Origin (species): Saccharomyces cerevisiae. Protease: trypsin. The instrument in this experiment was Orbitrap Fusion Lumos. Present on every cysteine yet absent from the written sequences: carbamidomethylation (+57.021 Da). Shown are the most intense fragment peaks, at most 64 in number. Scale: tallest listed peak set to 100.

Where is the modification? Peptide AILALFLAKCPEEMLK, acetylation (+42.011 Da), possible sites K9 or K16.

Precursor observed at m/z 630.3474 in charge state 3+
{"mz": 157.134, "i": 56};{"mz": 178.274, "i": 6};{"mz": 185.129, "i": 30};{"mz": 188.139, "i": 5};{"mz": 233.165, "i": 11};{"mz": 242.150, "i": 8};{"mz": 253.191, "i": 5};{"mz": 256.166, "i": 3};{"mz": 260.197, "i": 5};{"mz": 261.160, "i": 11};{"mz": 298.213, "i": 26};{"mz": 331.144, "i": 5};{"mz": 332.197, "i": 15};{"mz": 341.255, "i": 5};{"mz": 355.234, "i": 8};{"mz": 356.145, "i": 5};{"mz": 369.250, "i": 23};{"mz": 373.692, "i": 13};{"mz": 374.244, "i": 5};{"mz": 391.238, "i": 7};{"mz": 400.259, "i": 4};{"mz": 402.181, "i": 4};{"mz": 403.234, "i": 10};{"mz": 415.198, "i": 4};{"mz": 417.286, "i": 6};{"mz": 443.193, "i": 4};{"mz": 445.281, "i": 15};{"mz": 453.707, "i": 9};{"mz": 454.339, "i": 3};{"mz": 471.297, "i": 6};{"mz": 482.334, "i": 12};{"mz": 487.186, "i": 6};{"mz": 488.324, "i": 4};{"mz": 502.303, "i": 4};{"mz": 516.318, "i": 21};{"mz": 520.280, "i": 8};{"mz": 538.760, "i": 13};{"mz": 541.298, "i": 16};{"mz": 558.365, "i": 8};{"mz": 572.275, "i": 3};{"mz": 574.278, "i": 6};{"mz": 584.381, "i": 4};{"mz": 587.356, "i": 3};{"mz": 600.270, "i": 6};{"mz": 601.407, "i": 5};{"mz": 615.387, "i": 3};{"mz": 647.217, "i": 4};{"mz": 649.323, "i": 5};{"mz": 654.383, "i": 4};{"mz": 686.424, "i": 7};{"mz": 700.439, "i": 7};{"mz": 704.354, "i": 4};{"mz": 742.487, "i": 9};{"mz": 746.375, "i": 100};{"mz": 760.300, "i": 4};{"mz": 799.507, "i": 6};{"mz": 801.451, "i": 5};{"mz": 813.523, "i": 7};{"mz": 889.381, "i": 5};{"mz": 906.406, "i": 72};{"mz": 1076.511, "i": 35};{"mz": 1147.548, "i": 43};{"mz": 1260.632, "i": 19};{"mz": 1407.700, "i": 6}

The modification resides on K9; written in full, AILALFLAK[Acetyl]CPEEMLK. K9 fits y6++ at 373.692, y6+ at 746.375 and y7+ at 906.406; the alternative, K16, fails to.

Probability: 90%
Annotation: y6+ 746.38, y7+ 906.41, a2+ 157.13, y9+ 1147.55, y8+ 1076.51, b2+ 185.13, b3+ 298.21, b4+ 369.25, y10+ 1260.63, internal-LALF 445.28, internal-ALF 332.20, y8++ 538.76, y6++ 373.69, b5+ 482.33, internal-LF 261.16, internal-LF-CO 233.17, y7++ 453.71, b7+ 742.49, internal-AK[Acetyl] 242.15, internal-LAK[Acetyl] 355.23, y4+ 520.28, b8+ 813.52, y3+ 391.24, internal-PEEML 600.27, y11+ 1407.70, internal-PEEM 487.19, y9++ 574.28, internal-PEE 356.15, y7-NH3+ 889.38, y2+ 260.20, internal-LFL 374.24, y5+ 649.32, internal-K[Acetyl]C 331.14, a4+ 341.26, y11++ 704.35, internal-FLAK[Acetyl] 502.30, internal-AK[Acetyl]C 402.18, a5+ 454.34